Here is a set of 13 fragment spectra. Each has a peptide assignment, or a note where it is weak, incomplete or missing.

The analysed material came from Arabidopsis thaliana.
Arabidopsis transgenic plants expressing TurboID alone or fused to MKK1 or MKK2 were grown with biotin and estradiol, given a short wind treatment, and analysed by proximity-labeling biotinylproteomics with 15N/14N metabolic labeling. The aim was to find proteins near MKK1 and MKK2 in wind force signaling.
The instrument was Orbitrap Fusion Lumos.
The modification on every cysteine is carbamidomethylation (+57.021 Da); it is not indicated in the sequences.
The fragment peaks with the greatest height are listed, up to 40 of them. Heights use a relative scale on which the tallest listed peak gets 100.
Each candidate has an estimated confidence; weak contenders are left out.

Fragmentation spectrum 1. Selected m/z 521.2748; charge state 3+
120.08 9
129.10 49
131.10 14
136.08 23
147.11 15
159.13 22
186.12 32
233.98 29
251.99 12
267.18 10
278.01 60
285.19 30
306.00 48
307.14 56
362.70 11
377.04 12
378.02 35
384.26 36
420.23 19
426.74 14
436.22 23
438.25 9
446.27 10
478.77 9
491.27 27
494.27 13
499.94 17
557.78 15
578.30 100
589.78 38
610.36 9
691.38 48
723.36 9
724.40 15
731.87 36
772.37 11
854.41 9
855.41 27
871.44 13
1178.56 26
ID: VGKVPENM(ox)LSAICK (prob. 0.99)
Modified residues: oxidation on M8 | Cleavages seen: 11 of 13 | Protein's organism: Arabidopsis thaliana | Precursor neutral mass: 1560.803 Da
Peak assignments:
578.30,y5
307.14,y2
129.10,a2
691.38,y6
589.78,y10++
384.26,b4
731.87,y13++
186.12,internal GK
285.19,b3
491.27,y4
1178.56,y10
436.22,b8++
420.23,y3
499.94,precursor-CH4SO+++
147.11,y1
724.40,b7
557.78,y10-CH4SO++
871.44,b8
362.70,b7++
267.18,b3-H2O
610.36,b6
854.41,b8-NH3
723.36,y13-NH3++

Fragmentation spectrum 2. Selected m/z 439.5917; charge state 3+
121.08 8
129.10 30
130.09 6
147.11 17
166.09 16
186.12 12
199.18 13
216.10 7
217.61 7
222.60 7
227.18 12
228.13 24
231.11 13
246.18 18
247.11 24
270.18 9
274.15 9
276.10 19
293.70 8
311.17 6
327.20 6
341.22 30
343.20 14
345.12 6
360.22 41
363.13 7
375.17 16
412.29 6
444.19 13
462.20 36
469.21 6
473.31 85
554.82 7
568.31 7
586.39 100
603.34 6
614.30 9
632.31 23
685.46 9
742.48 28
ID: VM(ox)QSLGVLLNVK (prob. 0.99)
Modified residues: oxidation on M2 | Cleavages seen: 10 of 11 | Protein's organism: Arabidopsis thaliana | Precursor neutral mass: 1315.753 Da
Peak assignments:
586.39,y5
473.31,y4
360.22,y3
462.20,b4
129.10,y1-H2O
341.22,internal LLN
742.48,y7
228.13,internal LN
247.11,b2
632.31,b6
276.10,internal M(ox)Q
246.18,y2
147.11,y1
375.17,b3
343.20,y3-NH3
444.19,b4-H2O
199.18,internal LL-CO
227.18,internal LL
685.46,y6
614.30,b6-H2O
270.18,internal LGV
293.70,y5++
568.31,b6-CH4SO
216.10,internal QS
363.13,internal M(ox)QS
130.09,y1-NH3
327.20,internal LNV
311.17,b3-CH4SO
345.12,internal M(ox)QS-H2O

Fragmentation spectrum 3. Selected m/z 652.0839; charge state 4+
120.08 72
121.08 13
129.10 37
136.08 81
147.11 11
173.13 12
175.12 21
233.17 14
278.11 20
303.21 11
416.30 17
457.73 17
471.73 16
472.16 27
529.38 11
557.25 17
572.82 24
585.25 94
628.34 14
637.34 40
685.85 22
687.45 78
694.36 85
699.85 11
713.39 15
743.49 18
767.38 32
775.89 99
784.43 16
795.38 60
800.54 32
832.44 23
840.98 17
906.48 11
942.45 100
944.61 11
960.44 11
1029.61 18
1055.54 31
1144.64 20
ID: SCSHIPLFIYNEDNDIGTIIKR (prob. 0.99)
Modified residues: only the fixed ones | Cleavages seen: 15 of 21 | Protein's organism: Arabidopsis thaliana | Precursor neutral mass: 2604.306 Da
Peak assignments:
942.45,b8
775.89,y13++
585.25,b5
694.36,y12++
136.08,imm Y
687.45,y6
120.08,imm F
795.38,b7
637.34,y11++
767.38,y13-NH3++
800.54,y7
1055.54,b9
472.16,b4
572.82,y10++
832.44,y14++
685.85,y12-NH3++
175.12,y1
1144.64,y10
278.11,internal YN
1029.61,y9
416.30,y3
557.25,a5
471.73,b8++
628.34,y11-H2O++
529.38,y4
303.21,y2

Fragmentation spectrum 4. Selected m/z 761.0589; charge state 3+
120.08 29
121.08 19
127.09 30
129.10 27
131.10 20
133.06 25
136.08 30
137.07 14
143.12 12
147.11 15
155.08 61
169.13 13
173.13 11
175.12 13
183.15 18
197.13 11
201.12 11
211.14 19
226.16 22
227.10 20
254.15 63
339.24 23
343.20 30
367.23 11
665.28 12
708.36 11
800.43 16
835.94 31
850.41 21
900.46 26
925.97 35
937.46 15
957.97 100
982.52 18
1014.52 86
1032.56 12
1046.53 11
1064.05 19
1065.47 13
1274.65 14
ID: no peptide assigned
Precursor neutral mass: 2280.155 Da

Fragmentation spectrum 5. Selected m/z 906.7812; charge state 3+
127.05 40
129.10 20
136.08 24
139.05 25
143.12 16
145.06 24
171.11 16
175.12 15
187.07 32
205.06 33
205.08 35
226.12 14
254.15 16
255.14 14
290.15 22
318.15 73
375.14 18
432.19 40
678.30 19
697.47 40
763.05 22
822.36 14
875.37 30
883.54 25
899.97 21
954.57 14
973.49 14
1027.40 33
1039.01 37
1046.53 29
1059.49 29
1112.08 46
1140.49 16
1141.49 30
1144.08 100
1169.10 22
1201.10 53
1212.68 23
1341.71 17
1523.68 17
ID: none found
Precursor neutral mass: 2717.322 Da

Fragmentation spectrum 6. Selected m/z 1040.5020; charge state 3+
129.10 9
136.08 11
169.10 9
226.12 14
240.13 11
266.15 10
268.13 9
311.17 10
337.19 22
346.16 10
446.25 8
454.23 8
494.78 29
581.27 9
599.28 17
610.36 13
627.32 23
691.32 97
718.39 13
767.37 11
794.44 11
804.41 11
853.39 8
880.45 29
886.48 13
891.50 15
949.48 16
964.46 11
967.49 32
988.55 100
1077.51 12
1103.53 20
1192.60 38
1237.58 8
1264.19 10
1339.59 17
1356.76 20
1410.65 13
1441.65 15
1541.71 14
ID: none found
Precursor neutral mass: 3118.484 Da

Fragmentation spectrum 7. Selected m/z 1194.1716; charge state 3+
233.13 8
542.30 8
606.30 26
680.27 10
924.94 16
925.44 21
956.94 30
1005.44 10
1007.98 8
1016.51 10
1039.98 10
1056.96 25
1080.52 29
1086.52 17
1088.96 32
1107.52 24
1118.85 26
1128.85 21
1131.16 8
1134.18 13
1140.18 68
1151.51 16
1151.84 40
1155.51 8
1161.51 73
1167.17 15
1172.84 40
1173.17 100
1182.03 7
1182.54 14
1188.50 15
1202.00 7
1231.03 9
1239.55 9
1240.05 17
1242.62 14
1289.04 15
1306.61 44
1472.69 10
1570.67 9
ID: unassigned
Precursor neutral mass: 3579.493 Da

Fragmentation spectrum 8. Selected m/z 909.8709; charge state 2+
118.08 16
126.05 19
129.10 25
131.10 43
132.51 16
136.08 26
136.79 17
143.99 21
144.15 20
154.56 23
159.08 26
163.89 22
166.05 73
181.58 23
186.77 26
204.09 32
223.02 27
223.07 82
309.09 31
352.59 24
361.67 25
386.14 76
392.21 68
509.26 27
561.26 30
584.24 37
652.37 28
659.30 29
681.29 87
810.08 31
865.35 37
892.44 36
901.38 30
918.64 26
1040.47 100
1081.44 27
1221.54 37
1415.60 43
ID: unknown
Precursor neutral mass: 1817.727 Da

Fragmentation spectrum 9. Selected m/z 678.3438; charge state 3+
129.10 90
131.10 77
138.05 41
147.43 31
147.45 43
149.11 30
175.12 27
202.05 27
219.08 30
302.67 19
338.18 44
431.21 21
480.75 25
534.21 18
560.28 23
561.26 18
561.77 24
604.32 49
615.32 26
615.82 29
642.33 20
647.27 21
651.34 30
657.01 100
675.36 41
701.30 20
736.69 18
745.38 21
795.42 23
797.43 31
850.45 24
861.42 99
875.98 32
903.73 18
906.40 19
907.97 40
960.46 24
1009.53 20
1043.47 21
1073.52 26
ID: AM(ox)DQALKEGIVGEAGPM(ox)KR (prob. 0.99)
Modified residues: oxidation on M2 and oxidation on M17 | Cleavages seen: 8 of 18 | Precursor neutral mass: 2032.010 Da
Peak assignments:
657.01,precursor-CH4SO+++
861.42,y8
604.32,y5
338.18,y6++
675.36,y6
907.97,y17++
875.98,y17-CH4SO++
797.43,y8-CH4SO
219.08,b2
615.82,b12++ isotope
175.12,y1
615.32,b12++
480.75,y9++
850.45,y16++
431.21,y8++
1009.53,b10-CH4SO
302.67,y5++

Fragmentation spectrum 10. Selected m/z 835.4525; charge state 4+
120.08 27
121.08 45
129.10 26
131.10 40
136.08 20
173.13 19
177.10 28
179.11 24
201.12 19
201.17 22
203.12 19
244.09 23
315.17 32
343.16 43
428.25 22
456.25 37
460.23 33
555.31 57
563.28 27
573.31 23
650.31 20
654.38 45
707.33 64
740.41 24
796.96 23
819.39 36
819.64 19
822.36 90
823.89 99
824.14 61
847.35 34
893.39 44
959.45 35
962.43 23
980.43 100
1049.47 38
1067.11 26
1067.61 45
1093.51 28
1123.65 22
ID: unassigned
Precursor neutral mass: 3337.781 Da

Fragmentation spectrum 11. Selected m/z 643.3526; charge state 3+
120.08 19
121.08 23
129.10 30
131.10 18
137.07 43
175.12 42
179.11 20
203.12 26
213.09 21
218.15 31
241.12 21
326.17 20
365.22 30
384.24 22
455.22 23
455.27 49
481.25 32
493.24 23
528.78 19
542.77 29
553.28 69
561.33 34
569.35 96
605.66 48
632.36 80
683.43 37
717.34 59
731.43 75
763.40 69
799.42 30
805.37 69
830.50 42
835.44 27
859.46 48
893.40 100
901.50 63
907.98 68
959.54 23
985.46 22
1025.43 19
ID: IPDIEKCLEVVATLEAK (prob. 0.99)
Modified residues: only the fixed ones | Cleavages seen: 9 of 16 | Protein's organism: Arabidopsis thaliana | Precursor neutral mass: 1927.036 Da
Peak assignments:
632.36,y6
731.43,y7
907.98,y16++
859.46,y15++
605.66,y16+++
830.50,y8
561.33,y5
218.15,y2
129.10,y1-H2O
959.54,y9
455.22,internal PDIE
326.17,b3

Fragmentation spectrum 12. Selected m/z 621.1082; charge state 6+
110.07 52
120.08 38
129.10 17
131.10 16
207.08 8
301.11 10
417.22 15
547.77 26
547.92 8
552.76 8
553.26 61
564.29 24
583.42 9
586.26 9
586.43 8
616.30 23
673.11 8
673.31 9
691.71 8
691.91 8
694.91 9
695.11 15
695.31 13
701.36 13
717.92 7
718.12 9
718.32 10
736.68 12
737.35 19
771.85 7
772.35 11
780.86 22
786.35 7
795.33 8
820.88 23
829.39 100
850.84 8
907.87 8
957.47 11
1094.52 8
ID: no peptide assigned
Precursor neutral mass: 3720.606 Da

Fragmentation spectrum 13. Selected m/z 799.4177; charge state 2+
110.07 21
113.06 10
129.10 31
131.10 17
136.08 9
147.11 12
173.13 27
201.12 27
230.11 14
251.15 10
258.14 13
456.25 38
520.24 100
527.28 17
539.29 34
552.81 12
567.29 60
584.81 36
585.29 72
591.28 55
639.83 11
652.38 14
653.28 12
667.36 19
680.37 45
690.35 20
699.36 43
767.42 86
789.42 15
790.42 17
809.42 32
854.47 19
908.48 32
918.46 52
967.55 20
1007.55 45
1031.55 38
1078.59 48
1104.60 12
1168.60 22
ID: SITQHIEVVAPM(ox)EK (prob. 0.99)
Modified residues: oxidation on M12 | Cleavages seen: 9 of 13 | Protein's organism: Arabidopsis thaliana | Precursor neutral mass: 1596.821 Da
Peak assignments:
520.24,y4
767.42,precursor-CH4SO++
567.29,b5
591.28,y5
918.46,y8
1078.59,b10
680.37,b6
1007.55,b9
699.36,y12++
1031.55,y9
456.25,y4-CH4SO
584.81,y10++
539.29,a5
809.42,b7
908.48,b8
129.10,y1-H2O
201.12,b2
173.13,a2
1168.60,y10
110.07,imm H
690.35,y6
967.55,y9-CH4SO
667.36,y12-CH4SO++
854.47,y8-CH4SO
790.42,precursor-H2O++
527.28,y5-CH4SO
789.42,y7
230.11,internal TQ
652.38,a6
258.14,y2-H2O
1104.60,y10-CH4SO
147.11,y1
552.81,y10-CH4SO++
639.83,y11-H2O++
251.15,internal HI